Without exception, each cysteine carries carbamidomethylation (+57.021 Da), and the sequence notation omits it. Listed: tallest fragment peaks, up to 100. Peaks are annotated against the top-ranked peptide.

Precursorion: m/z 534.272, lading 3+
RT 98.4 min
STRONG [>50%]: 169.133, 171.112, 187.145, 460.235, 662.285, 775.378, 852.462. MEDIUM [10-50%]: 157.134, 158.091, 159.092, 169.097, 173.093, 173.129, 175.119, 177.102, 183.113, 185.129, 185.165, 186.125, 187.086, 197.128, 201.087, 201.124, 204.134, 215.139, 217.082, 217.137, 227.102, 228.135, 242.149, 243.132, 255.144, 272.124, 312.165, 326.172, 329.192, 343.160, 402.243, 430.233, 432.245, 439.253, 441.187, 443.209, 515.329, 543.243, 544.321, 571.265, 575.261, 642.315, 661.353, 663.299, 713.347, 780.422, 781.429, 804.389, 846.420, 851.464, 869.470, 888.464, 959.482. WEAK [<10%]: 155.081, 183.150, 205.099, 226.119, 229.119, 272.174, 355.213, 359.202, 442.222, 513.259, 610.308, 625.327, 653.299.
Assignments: y1 175.119, y2 272.174, y3 329.192, y4 460.235, y5 575.261, y6 662.285, y7 775.378, y8 888.464, y9 959.482, b2 171.112, b3 242.149, b5 442.222, b6 571.265, b7 642.315, b8 713.347, y1-NH3 158.091, y2-NH3 255.144, y3-NH3 312.165, y4-NH3 443.209, AEA internal 272.124, AEAA internal 343.160
Proposed peptide: AVAEAEAALLSDMGPR [99%]
Calculated mass: 1599.7927 Da
Share of listed intensity explained: 38%
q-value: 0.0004
Species: Cupriavidus metallidurans

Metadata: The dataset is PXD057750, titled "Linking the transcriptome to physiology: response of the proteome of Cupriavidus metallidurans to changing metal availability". The sample derives from Cupriavidus metallidurans CH34. Conditions of this sample: medium: Tris-buffered mineral salt medium with sodium gluconate. The proteins were cleaved with trypsin. The instrument in this experiment was Orbitrap Exploris 480; ions were fragmented by HCD.